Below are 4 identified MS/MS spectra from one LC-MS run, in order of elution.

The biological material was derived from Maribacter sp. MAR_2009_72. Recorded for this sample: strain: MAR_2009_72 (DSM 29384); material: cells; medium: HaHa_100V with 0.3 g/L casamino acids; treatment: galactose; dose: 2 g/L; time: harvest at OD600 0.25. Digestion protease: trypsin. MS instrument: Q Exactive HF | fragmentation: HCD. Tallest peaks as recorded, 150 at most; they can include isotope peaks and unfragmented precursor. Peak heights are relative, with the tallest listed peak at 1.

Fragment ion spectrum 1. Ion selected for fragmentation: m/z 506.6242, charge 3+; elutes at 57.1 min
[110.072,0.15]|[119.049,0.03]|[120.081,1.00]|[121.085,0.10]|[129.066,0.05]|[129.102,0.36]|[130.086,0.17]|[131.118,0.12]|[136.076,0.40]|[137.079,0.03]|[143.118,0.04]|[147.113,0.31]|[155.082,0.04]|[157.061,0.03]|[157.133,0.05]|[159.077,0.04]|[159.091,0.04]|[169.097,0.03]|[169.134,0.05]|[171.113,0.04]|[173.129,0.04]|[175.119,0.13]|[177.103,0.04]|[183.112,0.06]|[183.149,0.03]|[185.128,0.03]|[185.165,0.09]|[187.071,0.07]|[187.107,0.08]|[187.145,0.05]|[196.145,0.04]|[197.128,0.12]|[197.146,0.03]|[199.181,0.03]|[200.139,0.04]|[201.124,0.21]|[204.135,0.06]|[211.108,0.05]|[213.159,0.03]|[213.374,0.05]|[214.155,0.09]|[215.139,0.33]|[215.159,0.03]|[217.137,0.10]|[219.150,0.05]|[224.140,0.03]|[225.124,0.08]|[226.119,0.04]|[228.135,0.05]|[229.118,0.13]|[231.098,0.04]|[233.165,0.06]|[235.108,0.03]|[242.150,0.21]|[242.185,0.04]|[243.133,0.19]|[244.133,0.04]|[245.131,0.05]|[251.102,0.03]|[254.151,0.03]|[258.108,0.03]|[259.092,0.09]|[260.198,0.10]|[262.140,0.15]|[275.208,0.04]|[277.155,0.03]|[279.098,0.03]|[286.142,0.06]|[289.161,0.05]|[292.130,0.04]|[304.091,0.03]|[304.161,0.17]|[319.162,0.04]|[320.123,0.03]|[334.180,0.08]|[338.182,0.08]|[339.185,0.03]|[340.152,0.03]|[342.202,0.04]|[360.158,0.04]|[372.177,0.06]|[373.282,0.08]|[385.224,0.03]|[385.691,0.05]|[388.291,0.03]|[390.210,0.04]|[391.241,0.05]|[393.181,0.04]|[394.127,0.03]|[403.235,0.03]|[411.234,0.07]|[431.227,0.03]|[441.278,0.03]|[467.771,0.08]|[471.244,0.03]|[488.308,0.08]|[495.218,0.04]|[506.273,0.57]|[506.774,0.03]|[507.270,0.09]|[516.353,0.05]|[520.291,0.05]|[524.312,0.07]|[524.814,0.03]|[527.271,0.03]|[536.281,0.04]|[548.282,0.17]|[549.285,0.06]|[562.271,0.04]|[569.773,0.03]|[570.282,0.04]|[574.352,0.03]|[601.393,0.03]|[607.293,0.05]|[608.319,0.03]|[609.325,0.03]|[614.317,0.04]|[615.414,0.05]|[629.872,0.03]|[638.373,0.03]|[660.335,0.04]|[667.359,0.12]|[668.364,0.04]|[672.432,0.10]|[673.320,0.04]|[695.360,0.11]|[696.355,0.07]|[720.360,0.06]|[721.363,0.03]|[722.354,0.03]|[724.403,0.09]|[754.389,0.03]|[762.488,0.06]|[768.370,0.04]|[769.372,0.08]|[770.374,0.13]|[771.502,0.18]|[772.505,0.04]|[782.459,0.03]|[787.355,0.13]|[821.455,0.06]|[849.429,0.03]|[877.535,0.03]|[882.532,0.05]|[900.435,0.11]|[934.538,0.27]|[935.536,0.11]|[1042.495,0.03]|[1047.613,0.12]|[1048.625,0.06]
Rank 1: LEEVIGDFVQLKK, very strong
Matched peaks: 120.081 [imm. F], 121.085 [imm. F 13C], 129.102 [y1-H2O], 130.086 [y1-NH3], 147.113 [y1], 215.139 [a2], 225.124 [b2-H2O], 243.133 [b2], 275.208 [y2], 286.142 [int IGD], 320.123 [int GDF], 342.202 [int EVI], 372.177 [b3], 388.291 [y3], 467.771 [y8^2], 471.244 [b4], 516.353 [y4], 524.312 [y9^2], 524.814 [y9^2 13C], 615.414 [y5], 638.373 [y11^2], 762.488 [y6], 934.538 [y8], 935.536 [y8 13C], 1047.613 [y9], 1048.625 [y9 13C]

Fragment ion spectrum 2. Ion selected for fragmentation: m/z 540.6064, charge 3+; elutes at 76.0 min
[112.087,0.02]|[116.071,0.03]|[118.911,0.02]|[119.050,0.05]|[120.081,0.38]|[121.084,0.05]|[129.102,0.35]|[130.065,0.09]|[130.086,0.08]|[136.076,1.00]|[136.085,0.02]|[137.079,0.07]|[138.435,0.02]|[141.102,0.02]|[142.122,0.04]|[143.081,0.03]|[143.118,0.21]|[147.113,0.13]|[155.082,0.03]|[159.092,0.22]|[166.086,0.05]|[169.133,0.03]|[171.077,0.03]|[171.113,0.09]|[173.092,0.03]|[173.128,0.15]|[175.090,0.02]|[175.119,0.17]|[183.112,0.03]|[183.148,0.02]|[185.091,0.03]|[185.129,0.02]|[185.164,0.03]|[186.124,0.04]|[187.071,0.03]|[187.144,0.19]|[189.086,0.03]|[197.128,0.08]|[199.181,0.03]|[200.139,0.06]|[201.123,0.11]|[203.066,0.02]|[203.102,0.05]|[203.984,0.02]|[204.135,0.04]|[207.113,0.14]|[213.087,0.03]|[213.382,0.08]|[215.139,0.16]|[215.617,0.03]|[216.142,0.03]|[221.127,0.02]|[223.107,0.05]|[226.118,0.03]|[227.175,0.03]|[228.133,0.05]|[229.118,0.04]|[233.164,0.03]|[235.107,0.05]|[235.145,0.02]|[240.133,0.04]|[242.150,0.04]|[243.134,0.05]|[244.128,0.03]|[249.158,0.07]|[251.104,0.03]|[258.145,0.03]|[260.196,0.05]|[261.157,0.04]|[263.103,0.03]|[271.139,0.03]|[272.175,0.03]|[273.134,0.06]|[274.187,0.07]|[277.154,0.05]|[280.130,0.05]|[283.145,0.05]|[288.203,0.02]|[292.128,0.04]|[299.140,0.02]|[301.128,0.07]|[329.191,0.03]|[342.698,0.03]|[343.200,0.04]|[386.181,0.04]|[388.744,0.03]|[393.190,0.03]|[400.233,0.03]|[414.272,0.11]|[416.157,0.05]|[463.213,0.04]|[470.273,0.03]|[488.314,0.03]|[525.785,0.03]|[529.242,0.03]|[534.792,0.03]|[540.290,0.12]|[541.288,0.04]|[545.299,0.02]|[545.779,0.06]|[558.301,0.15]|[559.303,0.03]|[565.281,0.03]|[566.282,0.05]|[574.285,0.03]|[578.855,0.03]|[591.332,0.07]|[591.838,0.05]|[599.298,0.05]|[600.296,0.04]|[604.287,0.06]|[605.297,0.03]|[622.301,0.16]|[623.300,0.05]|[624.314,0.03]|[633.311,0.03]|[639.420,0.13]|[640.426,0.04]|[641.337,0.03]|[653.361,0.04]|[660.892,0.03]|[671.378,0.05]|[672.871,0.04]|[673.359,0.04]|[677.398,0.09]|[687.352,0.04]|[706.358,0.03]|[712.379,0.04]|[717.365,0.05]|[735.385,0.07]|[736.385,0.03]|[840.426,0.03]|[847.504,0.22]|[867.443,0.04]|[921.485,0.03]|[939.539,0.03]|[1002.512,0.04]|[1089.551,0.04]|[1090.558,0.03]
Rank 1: GLNWDLWLGTAAM(+15.99)R, strong
Matched peaks: 112.087 [imm. R-NH3], 143.118 [a2], 159.092 [imm. W], 171.113 [b2], 175.119 [y1], 283.145 [y5^2], 393.190 [y3], 400.233 [y4-CH4SO], 558.301 [y6-CH4SO], 559.303 [y6-CH4SO 13C], 565.281 [y5], 566.282 [y10-H2O^2], 604.287 [y6-H2O], 622.301 [y6], 623.300 [y6 13C], 717.365 [y7-H2O], 735.385 [y7], 736.385 [y7 13C]

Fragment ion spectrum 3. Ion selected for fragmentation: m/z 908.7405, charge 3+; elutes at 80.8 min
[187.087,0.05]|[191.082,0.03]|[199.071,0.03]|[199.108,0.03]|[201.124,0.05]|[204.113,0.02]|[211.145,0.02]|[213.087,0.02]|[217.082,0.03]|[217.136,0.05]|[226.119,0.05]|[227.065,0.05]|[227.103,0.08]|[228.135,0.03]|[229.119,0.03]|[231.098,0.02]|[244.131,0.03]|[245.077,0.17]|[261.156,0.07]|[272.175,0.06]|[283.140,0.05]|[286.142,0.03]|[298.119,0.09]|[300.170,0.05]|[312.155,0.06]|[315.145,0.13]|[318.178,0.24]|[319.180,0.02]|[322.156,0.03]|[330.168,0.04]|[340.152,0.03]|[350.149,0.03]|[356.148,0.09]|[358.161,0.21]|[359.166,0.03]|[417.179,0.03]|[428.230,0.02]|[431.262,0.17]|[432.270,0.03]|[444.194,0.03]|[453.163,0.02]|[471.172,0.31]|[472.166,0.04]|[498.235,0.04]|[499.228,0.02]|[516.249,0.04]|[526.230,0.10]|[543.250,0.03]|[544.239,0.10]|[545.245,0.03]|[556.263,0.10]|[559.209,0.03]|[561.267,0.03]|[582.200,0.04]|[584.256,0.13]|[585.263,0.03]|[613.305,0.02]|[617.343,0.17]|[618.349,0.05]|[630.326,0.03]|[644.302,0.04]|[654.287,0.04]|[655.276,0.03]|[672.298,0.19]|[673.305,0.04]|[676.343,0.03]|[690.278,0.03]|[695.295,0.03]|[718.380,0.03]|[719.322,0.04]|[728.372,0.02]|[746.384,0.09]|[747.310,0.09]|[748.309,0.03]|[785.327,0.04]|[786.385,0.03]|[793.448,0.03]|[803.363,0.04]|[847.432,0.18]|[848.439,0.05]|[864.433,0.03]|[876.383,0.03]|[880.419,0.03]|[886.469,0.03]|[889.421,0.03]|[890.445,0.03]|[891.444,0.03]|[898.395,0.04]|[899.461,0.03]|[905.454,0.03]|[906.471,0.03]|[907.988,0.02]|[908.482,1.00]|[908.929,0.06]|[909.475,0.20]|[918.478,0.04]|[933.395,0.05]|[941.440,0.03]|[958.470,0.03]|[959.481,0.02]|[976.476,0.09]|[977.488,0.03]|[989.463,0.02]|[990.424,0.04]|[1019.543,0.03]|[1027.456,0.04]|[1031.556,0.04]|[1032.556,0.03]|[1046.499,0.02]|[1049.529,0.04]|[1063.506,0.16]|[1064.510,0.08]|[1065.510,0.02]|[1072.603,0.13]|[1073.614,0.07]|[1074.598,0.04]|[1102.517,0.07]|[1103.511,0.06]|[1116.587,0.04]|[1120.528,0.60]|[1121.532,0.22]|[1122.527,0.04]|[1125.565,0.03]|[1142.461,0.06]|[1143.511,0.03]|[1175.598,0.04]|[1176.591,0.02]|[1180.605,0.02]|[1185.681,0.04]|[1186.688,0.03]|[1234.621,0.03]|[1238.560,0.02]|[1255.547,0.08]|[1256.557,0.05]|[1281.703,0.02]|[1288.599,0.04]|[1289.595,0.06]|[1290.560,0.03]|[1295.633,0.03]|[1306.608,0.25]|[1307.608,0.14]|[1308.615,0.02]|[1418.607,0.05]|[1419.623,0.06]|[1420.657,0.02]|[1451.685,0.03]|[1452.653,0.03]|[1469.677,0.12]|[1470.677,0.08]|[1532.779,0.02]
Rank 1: EDIWQPEEDIYWGSETEWLGNK, very strong
Matched peaks: 199.108 [int PE-CO], 201.124 [int DI-CO], 213.087 [int ET-H2O], 217.082 [a2], 226.119 [int QP], 227.065 [b2-H2O], 227.103 [int PE], 229.119 [int DI], 231.098 [int ET], 244.131 [y2-NH3], 245.077 [b2], 261.156 [y2], 272.175 [int IW-CO], 300.170 [int IW], 315.145 [int WQ], 318.178 [y3], 319.180 [y3 13C], 322.156 [int YW-CO], 330.168 [a3], 340.152 [b3-H2O], 350.149 [int YW], 356.148 [int PEE], 358.161 [b3], 359.166 [b3 13C], 417.179 [int TEW], 428.230 [int IWQ], 431.262 [y4], 432.270 [y4 13C], 471.172 [int PEED], 516.249 [a4], 526.230 [b4-H2O], 544.239 [b4], 545.245 [b4 13C], 584.256 [int PEEDI], 585.263 [int PEEDI 13C], 617.343 [y5], 618.349 [y5 13C], 644.302 [a5], 654.287 [b5-H2O], 655.276 [b5-NH3], 672.298 [b5], 673.305 [b5 13C], 728.372 [y6-H2O], 746.384 [y6], 847.432 [y7], 848.439 [y7 13C], 898.395 [b7], 958.470 [y8-H2O], 959.481 [y8-H2O 13C], 976.476 [y8], 977.488 [y8 13C], 1063.506 [y9], 1064.510 [y9 13C], 1065.510 [y9 13C2], 1102.517 [y10-H2O], 1103.511 [y10-H2O 13C], 1120.528 [y10], 1121.532 [y10 13C], 1122.527 [y10 13C2], 1142.461 [b9], 1255.547 [b10], 1256.557 [b10 13C], 1288.599 [y11-H2O], 1289.595 [y11-H2O 13C], 1306.608 [y11], 1307.608 [y11 13C], 1308.615 [y11 13C2], 1418.607 [b11], 1452.653 [y12-NH3], 1469.677 [y12], 1470.677 [y12 13C]

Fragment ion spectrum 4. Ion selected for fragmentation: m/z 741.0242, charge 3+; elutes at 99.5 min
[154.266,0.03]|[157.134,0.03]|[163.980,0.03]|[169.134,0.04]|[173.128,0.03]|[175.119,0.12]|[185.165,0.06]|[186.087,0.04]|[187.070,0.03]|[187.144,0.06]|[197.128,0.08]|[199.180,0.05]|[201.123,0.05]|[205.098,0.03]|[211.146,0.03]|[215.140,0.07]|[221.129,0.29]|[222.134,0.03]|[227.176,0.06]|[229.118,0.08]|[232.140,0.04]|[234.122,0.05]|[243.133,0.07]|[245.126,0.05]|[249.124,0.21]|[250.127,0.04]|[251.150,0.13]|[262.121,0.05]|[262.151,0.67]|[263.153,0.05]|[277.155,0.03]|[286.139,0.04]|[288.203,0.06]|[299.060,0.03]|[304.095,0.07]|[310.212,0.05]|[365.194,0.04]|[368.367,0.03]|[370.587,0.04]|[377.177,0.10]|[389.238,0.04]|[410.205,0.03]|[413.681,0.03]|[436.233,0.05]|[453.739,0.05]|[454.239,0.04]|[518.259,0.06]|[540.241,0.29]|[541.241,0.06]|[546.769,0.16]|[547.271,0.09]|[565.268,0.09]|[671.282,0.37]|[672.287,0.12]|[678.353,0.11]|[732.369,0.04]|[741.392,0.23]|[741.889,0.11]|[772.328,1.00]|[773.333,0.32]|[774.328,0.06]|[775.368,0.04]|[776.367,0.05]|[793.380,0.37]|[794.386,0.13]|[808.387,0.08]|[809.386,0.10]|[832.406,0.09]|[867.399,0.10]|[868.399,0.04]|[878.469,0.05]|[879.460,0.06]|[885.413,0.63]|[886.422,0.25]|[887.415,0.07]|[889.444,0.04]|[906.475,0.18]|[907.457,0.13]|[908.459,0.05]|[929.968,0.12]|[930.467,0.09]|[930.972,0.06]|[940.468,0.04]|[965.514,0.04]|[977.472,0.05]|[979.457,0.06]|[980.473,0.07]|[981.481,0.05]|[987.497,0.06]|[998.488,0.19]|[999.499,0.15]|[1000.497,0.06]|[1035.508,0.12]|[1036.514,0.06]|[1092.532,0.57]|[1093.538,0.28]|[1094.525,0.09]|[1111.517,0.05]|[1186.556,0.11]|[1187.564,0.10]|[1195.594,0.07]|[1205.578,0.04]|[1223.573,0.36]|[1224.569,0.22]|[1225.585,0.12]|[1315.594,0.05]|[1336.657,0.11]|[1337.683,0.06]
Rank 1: LHNAELDIEGMLLTMYDSR, very strong
Matched peaks: 175.119 [y1], 186.087 [int NA], 187.070 [int EG], 187.144 [int LT-CO], 197.128 [int LT-H2O], 199.180 [int LL-CO], 201.123 [int LD-CO], 215.140 [int LT], 227.176 [int LL], 229.118 [int LD], 243.133 [int EL], 245.126 [y2-NH3], 251.150 [b2], 262.151 [y2], 263.153 [y2 13C], 365.194 [b3], 377.177 [y3], 436.233 [b4], 453.739 [b8^2], 454.239 [b8^2 13C], 518.259 [b9^2], 540.241 [y4], 541.241 [y4 13C], 546.769 [b10^2], 547.271 [b10^2 13C], 565.268 [b5], 671.282 [y5], 672.287 [y5 13C], 678.353 [b6], 772.328 [y6], 773.333 [y6 13C], 775.368 [b7-H2O], 776.367 [b7-NH3], 793.380 [b7], 794.386 [b7 13C], 832.406 [b15-H2O^2], 867.399 [y7-H2O], 868.399 [y7-H2O 13C], 878.469 [a8], 885.413 [y7], 886.422 [y7 13C], 889.444 [b8-NH3], 906.475 [b8], 980.473 [b17^2], 998.488 [y8], 999.499 [y8 13C], 1000.497 [y8 13C2], 1035.508 [b9], 1036.514 [b9 13C], 1092.532 [b10], 1093.538 [b10 13C], 1111.517 [y9-H2O], 1186.556 [y10], 1187.564 [y10 13C], 1223.573 [b11], 1224.569 [b11 13C], 1315.594 [y11], 1336.657 [b12]